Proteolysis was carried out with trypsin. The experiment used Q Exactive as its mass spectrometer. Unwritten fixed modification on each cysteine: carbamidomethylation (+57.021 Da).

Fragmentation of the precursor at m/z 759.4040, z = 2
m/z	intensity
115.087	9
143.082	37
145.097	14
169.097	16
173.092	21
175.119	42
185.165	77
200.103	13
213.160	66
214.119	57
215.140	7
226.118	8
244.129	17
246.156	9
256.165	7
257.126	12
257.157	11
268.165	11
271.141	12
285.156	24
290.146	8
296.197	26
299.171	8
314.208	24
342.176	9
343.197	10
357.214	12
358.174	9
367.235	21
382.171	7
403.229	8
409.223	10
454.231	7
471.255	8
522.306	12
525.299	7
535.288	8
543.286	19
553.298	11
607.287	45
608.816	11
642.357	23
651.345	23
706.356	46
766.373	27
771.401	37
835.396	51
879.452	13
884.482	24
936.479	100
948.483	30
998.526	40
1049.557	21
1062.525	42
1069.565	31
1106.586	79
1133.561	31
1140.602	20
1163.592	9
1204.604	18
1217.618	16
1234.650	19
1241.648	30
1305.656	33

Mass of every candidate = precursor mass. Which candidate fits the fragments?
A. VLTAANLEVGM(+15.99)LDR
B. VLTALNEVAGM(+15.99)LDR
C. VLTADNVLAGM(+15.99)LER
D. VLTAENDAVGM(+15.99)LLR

Answer: A

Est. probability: 99%
Identified fragments:
175.119: y(1)
290.146: y(2)
403.229: y(3)
607.287: y(5)
706.356: y(6)
835.396: y(7)
948.483: y(8)
1062.525: y(9)
1133.561: y(10)
1204.604: y(11)
1305.656: y(12)
213.160: b(2)
314.208: b(3)
543.286: y(5)-CH4SO
642.357: y(6)-CH4SO
771.401: y(7)-CH4SO
884.482: y(8)-CH4SO
998.526: y(9)-CH4SO
1069.565: y(10)-CH4SO
1140.602: y(11)-CH4SO
1241.648: y(12)-CH4SO
296.197: b(3)-H2O
367.235: b(4)-H2O
553.298: b(6)-NH3
185.165: a(2)
226.118: int TAA-H2O
244.129: int TAA
257.126: int AAN
299.171: int ANL
357.214: int LTAA
358.174: int TAAN